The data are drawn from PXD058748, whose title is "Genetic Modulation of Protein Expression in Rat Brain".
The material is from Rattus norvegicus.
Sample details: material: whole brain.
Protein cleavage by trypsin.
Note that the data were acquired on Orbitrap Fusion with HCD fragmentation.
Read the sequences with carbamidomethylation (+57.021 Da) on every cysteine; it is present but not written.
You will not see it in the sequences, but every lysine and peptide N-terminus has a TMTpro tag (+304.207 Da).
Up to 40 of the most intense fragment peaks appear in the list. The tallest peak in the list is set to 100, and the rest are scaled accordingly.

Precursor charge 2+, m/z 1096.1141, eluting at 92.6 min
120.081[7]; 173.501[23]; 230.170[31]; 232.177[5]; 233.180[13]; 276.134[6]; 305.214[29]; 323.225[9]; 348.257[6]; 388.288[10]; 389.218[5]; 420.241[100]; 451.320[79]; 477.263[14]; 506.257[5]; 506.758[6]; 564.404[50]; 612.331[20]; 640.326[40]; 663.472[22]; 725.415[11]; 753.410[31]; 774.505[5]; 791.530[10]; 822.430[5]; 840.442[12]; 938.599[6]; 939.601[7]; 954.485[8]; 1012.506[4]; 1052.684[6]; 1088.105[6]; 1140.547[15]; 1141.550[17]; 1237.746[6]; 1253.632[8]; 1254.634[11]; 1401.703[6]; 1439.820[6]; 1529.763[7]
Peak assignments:
451.320,y1
564.404,y2
663.472,y3
791.530,y4
938.599,y5
1237.746,y8
420.241,b1
477.263,b2
640.326,b3
753.410,b4
840.442,b5
954.485,b6
1140.547,b8
1253.632,b9
774.505,y4-17
822.430,b5-18
612.331,a3
725.415,a4
276.134,FQ internal
389.218,LFQ internal
120.081,imm F
305.214,whole tag
939.601,y5 M+1
1141.550,b8 M+1
1254.634,b9 M+1
Best match: DGYISNGELFQVLK
P(correct): 99%
Could also be: nothing close
Modified residues: only the fixed ones
Theoretical neutral mass: 2190.2182 Da
Precursor mass error: -2.1 ppm
Cleavages seen: 12 of 13
Measured neutral mass: 2190.214 Da
Order not shown by the fragments: G7-E8